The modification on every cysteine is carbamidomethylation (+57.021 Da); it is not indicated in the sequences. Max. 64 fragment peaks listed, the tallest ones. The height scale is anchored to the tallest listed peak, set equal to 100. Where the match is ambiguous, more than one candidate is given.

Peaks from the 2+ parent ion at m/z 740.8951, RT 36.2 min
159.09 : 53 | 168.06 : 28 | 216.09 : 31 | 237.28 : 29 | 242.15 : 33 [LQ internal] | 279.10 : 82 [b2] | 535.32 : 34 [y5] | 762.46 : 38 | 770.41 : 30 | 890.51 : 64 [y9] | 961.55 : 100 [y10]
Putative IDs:
  YDLQAGANIAGFLK, 90%
Formula: C68H105N17O20; Calculated monoisotopic mass: 1479.7722 Da; Mass error: +2.3 ppm; Bond coverage: 4 of 13; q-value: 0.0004

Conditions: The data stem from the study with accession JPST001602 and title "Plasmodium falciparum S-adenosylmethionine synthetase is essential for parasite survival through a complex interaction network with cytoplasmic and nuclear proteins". Conditions of this sample: organism: Plasmodium falciparum; strain: NF54; extract: streptavidin pull-down of biotinylated proteins; method: nanoLC-MS/MS Orbitrap Exploris 480 DDA positive mode. Enzyme: trypsin. Fragmentation was carried out by HCD.